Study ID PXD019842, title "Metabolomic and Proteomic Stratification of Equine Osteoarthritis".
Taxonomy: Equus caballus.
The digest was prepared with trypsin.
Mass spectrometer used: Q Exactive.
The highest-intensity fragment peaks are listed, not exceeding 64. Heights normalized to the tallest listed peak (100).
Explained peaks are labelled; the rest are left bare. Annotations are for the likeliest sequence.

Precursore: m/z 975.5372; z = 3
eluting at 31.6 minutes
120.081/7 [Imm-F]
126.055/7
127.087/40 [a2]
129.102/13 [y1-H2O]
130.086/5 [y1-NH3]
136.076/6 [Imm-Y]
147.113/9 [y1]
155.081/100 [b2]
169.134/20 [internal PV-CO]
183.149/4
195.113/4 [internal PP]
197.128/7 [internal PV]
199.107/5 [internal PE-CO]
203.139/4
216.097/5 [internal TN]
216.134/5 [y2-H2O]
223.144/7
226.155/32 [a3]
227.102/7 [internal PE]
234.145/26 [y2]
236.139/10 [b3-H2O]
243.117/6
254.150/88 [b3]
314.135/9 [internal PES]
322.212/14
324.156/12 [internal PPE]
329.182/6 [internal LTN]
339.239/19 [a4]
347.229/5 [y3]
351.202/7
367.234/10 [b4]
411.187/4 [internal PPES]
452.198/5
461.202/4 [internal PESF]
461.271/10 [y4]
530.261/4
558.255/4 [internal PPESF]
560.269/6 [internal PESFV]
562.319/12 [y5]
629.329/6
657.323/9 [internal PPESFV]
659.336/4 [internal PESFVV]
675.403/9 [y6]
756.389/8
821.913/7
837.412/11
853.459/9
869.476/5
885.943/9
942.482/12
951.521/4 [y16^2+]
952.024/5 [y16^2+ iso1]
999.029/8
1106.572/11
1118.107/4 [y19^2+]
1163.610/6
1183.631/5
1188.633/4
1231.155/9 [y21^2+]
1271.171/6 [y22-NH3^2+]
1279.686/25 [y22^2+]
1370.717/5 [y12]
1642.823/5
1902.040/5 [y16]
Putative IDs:
  GPVLPPESFVVLYRPNQDQILTNISK: almost certain
PTMs: none
Molecular formula: C134H214N34O39
Calculated monoisotopic mass: 2923.5807 Da
Precursor error: +3.1 ppm
Matched intensity: 78%
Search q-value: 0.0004